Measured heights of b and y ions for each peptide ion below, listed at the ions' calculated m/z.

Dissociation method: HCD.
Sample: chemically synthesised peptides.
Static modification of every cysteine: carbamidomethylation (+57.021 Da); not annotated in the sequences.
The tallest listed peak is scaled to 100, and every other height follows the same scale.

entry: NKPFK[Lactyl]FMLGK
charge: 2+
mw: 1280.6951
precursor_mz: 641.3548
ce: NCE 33
m_z: [147.113, 204.134, 243.145, 317.218, 448.259, 520.286, 584.333, 595.327, 687.382, 795.443, 834.451, 942.512, 1039.564]
h: [34, 26, 11, 13, 15, 20, 6, 16, 6, 11, 6, 14, 100]
annotation: ["y1", "y2", "b2", "y3", "y4", "y8++", "y9++", "y5", "b5", "y6", "b6", "y7", "y8"]

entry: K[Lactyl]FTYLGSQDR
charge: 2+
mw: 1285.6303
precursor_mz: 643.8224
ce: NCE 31
m_z: [175.119, 290.146, 338.175, 348.192, 418.204, 419.706, 435.224, 449.239, 470.230, 505.237, 543.764, 562.258, 612.303, 675.342, 725.387, 782.408, 838.405, 939.453, 1086.521, 1112.526]
h: [19, 2, 1, 31, 3, 1, 1, 35, 1, 6, 1, 59, 2, 41, 1, 1, 37, 100, 17, 1]
annotation: ["y1", "y2", "y6++", "b2", "y3", "y7++", "b7++", "b3", "y8++", "y4", "y9++", "y5", "b4", "y6", "b5", "b6", "y7", "y8", "y9", "b9"]

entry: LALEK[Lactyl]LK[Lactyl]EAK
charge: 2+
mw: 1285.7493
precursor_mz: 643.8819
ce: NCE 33
m_z: [147.113, 185.128, 218.150, 298.213, 347.193, 427.255, 430.758, 495.279, 535.311, 547.309, 551.821, 587.340, 627.371, 660.393, 740.455, 860.509, 989.551, 1102.635, 1173.672]
h: [32, 84, 25, 14, 22, 6, 9, 5, 5, 57, 15, 2, 9, 66, 1, 83, 100, 73, 39]
annotation: ["y1", "b2", "y2", "b3", "y3", "b4", "y6++", "y7++", "b8++", "y4", "y8++", "y9++", "b5", "y5", "b6", "y6", "y7", "y8", "y9"]

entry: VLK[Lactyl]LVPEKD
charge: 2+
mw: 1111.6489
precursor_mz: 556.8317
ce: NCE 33
m_z: [134.045, 213.160, 262.140, 294.155, 391.182, 413.276, 450.755, 488.235, 507.298, 526.360, 587.304, 625.428, 700.388, 851.524, 900.504, 1013.588]
h: [1, 10, 28, 1, 4, 49, 4, 100, 3, 11, 24, 3, 13, 1, 24, 5]
annotation: ["y1", "b2", "y2", "y5++", "y3", "b3", "y7++", "y4", "y8++", "b4", "y5", "b5", "y6", "b7", "y7", "y8"]

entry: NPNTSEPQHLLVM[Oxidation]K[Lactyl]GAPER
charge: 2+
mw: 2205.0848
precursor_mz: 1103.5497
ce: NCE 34
m_z: [175.119, 212.103, 401.214, 529.273, 782.419, 876.424, 1088.577, 1201.661, 1330.675, 1563.831]
h: [100, 32, 39, 43, 23, 22, 40, 29, 21, 63]
annotation: ["y1", "b2", "y3", "y5", "y13++", "y7", "y9", "y10", "b12", "y13"]

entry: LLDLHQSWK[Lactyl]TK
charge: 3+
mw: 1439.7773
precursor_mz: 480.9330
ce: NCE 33
m_z: [147.113, 227.175, 248.160, 342.202, 448.277, 493.756, 550.298, 607.812, 634.356, 664.354, 721.388, 849.446, 986.505, 1099.589]
h: [43, 11, 30, 5, 14, 100, 25, 52, 18, 36, 64, 73, 22, 3]
annotation: ["y1", "b2", "y2", "b3", "y3", "y7++", "y8++", "y9++", "y4", "y10++", "y5", "y6", "y7", "y8"]

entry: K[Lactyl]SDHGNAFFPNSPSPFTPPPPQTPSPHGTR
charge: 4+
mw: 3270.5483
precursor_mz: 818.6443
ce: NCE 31
m_z: [175.119, 235.627, 284.154, 288.155, 299.135, 327.670, 356.156, 391.675, 392.204, 456.905, 465.209, 520.236, 538.743, 539.275, 540.241, 567.300, 587.802, 597.263, 633.323, 636.328, 654.332, 662.334, 684.855, 687.807, 700.348, 711.306, 732.345, 735.378, 751.385, 779.850, 782.343, 828.376, 852.432, 854.424, 857.439, 892.438, 900.955, 902.426, 929.411, 949.481, 980.463, 980.491, 999.470, 1049.487, 1076.480, 1098.545, 1172.079, 1173.532, 1174.596, 1271.649, 1287.575, 1309.619, 1368.702, 1374.607, 1469.750, 1558.692]
h: [16, 1, 12, 5, 17, 3, 1, 3, 3, 4, 9, 1, 1, 10, 3, 5, 30, 1, 1, 29, 2, 1, 100, 2, 1, 5, 2, 7, 26, 1, 15, 4, 9, 2, 2, 1, 2, 3, 14, 2, 5, 5, 1, 4, 43, 3, 1, 1, 22, 9, 5, 9, 14, 5, 2, 3]
annotation: ["y1", "y4++", "y5++", "b2", "b5++", "y6++", "b6++", "b7++", "y11+++", "y13+++", "b8++", "b14+++", "b9++", "y10++", "b4", "y5", "y11++", "b5", "y18+++", "y12++", "y6", "y19+++", "y13++", "b12++", "y20+++", "b6", "b20+++", "y14++", "y7", "b14++", "b7", "b15++", "y8", "y24+++", "y16++", "y25+++", "y17++", "b25+++", "b8", "y18++", "b27+++", "y9", "b28+++", "b19++", "b9", "y21++", "y22++", "b10", "y11", "y12", "b11", "b24++", "y13", "b12", "y14", "b14"]

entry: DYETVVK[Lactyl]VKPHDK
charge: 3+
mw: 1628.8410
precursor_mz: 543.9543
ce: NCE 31
m_z: [147.113, 200.103, 262.140, 279.098, 312.677, 362.211, 399.199, 408.140, 462.269, 496.251, 509.188, 511.803, 561.338, 611.861, 624.346, 676.383, 707.325, 723.415, 923.531, 1006.509, 1022.599, 1121.668]
h: [20, 1, 18, 66, 2, 7, 13, 12, 22, 67, 3, 54, 37, 100, 31, 62, 3, 41, 54, 1, 33, 3]
annotation: ["y1", "y3++", "y2", "b2", "y5++", "y6++", "y3", "b3", "y7++", "y4", "b4", "y8++", "y9++", "y10++", "y5", "y11++", "b6", "y6", "y7", "b8", "y8", "y9"]

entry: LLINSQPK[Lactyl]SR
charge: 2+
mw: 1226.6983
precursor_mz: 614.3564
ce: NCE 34
m_z: [175.119, 227.175, 262.151, 340.259, 462.267, 559.320, 687.378, 774.410, 888.453, 1001.537, 1114.621]
h: [19, 58, 3, 4, 2, 73, 18, 47, 100, 60, 7]
annotation: ["y1", "b2", "y2", "b3", "y3", "y4", "y5", "y6", "y7", "y8", "y9"]

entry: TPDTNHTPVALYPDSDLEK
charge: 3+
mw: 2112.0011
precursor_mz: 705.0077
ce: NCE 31
m_z: [147.113, 195.123, 199.108, 276.155, 296.153, 314.135, 333.646, 384.170, 402.193, 482.230, 483.724, 517.749, 529.225, 540.266, 574.291, 591.298, 655.822, 666.284, 673.846, 724.369, 767.332, 803.378, 805.378, 957.958, 963.453, 966.441, 1034.490, 1079.526, 1147.574, 1150.563, 1249.631, 1310.638, 1346.684, 1447.731]
h: [24, 1, 6, 6, 1, 4, 10, 9, 52, 21, 12, 31, 4, 1, 7, 20, 3, 13, 2, 3, 18, 100, 15, 1, 15, 31, 31, 14, 13, 11, 1, 2, 4, 1]
annotation: ["y1", "y3++", "b2", "y2", "y5++", "b3", "b6++", "b7++", "y7++", "b9++", "y8++", "b10++", "b5", "y9++", "b11++", "y5", "b12++", "b6", "y12++", "y13++", "b7", "y7", "b15++", "y17++", "b9", "y8", "b10", "y9", "b11", "y10", "y11", "b12", "y12", "y13"]

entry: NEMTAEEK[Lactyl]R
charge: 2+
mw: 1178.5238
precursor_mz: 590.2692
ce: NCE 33
m_z: [175.119, 244.093, 375.133, 375.235, 403.206, 476.181, 504.278, 633.320, 704.357, 805.405, 936.445, 1065.488]
h: [32, 62, 16, 23, 2, 2, 22, 37, 63, 100, 97, 10]
annotation: ["y1", "b2", "b3", "y2", "y6++", "b4", "y3", "y4", "y5", "y6", "y7", "y8"]

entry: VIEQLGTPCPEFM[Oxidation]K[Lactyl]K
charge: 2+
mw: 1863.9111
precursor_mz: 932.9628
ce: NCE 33
m_z: [147.113, 213.160, 342.202, 347.229, 470.261, 494.264, 583.345, 640.366, 641.333, 867.428, 1282.581]
h: [18, 100, 32, 32, 46, 34, 12, 6, 34, 98, 21]
annotation: ["y1", "b2", "b3", "y2", "b4", "y3", "b5", "b6", "y4", "y6", "y10"]

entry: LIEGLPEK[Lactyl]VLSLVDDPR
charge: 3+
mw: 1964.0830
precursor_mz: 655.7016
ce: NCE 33
m_z: [175.119, 227.175, 272.172, 301.151, 356.218, 357.693, 387.199, 413.239, 476.771, 502.226, 526.324, 601.294, 714.378, 720.391, 752.419, 801.410, 914.494, 952.535, 1013.563, 1051.603, 1213.679, 1439.774]
h: [9, 11, 100, 1, 3, 1, 3, 10, 2, 4, 8, 13, 9, 3, 1, 25, 16, 5, 5, 4, 1, 1]
annotation: ["y1", "b2", "y2", "y5++", "b3", "y6++", "y3", "b4", "b8++", "y4", "b5", "y5", "y6", "y12++", "b7", "y7", "y8", "b8", "y9", "b9", "y10", "y12"]

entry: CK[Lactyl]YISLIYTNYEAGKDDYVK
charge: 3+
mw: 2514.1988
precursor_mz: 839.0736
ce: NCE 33
m_z: [147.113, 246.181, 361.154, 409.245, 448.230, 524.271, 594.283, 639.298, 651.304, 701.828, 767.393, 783.360, 824.415, 839.902, 895.452, 896.444, 939.960, 996.502, 1024.495, 1053.988, 1078.033, 1187.558, 1214.613, 1301.601, 1402.649, 1565.712, 1678.796]
h: [74, 52, 8, 36, 11, 27, 52, 29, 11, 32, 9, 40, 60, 21, 100, 37, 27, 18, 76, 31, 16, 63, 12, 74, 87, 94, 17]
annotation: ["y1", "y2", "b2", "y3", "y8++", "y4", "y10++", "y5", "y11++", "y12++", "y6", "y13++", "y7", "y14++", "y8", "y15++", "y16++", "y17++", "y9", "b17++", "y18++", "y10", "b9", "y11", "y12", "y13", "y14"]